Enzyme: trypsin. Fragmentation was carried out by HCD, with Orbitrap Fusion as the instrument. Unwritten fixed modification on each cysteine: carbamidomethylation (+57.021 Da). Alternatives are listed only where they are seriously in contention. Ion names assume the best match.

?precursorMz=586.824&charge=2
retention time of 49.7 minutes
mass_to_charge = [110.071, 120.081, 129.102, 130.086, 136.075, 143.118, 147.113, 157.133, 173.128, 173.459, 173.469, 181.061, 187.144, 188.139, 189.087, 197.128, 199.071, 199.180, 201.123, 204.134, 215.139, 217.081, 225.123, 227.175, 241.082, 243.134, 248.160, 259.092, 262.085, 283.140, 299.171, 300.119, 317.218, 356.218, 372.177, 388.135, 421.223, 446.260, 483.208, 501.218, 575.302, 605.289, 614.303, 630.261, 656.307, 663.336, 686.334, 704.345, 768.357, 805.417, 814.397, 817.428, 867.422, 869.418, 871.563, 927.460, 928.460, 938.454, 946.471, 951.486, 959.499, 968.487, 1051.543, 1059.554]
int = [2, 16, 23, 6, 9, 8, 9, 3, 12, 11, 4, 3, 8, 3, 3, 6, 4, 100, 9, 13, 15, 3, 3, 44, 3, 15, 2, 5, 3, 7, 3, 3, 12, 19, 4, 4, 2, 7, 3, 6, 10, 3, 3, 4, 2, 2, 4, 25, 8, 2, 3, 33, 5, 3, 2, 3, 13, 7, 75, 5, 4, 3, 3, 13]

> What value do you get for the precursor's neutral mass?
Mass (neutral) 1171.633 Da, computed as (m/z − 1.00728) × 2.

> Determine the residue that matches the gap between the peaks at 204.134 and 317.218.
The spacing comes out at 113.084. That corresponds to leucine or isoleucine (L/I), residue mass 113.084.

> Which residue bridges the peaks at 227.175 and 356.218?
A residue mass of 129.043, that of glutamate (E), matches the observed gap of 129.043.

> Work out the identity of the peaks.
{"147.113": "y1+", "204.134": "y2+", "317.218": "y3+", "446.260": "y4+", "575.302": "y5+", "704.345": "y6+", "817.428": "y7+", "946.471": "y8+", "1059.554": "y9+", "227.175": "b2+", "356.218": "b3+", "129.102": "y1-H2O+", "130.086": "y1-NH3+", "686.334": "y6-H2O+", "928.460": "y8-H2O+", "199.180": "a2+", "215.139": "internal LE-CO", "225.123": "internal LE-H2O", "241.082": "internal EE-H2O", "243.134": "internal LE", "259.092": "internal EE", "372.177": "internal EIE", "388.135": "internal EEE", "501.218": "internal EIEE"}

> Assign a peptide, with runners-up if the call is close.
LLEIEEELGK
P(correct): 99%

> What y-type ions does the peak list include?
y1, y2, y3, y4, y5, y6, y7, y8 and y9.